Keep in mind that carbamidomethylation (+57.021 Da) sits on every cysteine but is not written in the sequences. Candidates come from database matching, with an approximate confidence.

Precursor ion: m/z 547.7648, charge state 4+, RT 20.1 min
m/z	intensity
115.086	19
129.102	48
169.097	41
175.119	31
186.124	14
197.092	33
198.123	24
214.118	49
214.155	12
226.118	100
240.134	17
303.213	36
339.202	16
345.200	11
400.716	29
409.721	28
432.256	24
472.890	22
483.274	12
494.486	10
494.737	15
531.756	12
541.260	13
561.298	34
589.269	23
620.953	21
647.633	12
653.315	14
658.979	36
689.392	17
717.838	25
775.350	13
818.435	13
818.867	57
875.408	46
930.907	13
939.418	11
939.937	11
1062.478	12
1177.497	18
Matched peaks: 175.119: y1, 186.124: a2, 197.092: b2-NH3, 198.123: int(PQ-CO), 214.118: b2, 226.118: int(PQ), 303.213: y2, 339.202: int(PQI), 345.200: y5++, 400.716: y6-H2O++, 409.721: y6++, 432.256: y3, 494.486: y16++++, 494.737: y16++++ M+1, 531.756: y8++, 541.260: int(PQISD), 561.298: y4, 589.269: y9++, 653.315: y10++, 658.979: y16+++, 689.392: y5, 717.838: y11++, 775.350: y12++, 818.435: y6, 818.867: y13++, 875.408: y14++
Possible identities: {"VNPQISDEKDEDEKEEKR": "almost certain, 99%"}
PTMs: none
Molecular formula: C89H146N26O38
Theoretical neutral mass: 2187.0291 Da
Intensity explained: 73%
Protein's organism: Homo sapiens

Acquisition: The sample was sourced from Homo sapiens. Conditions of this sample: clinical group: histologically normal; time: adult; material: CD8+ T cells; extract: basic reversed-phase peptide fractionation; method: basic reversed-phase fractionation, LTQ Orbitrap Elite; fraction: 13. Protein cleavage by trypsin. The experiment used HCD for fragmentation.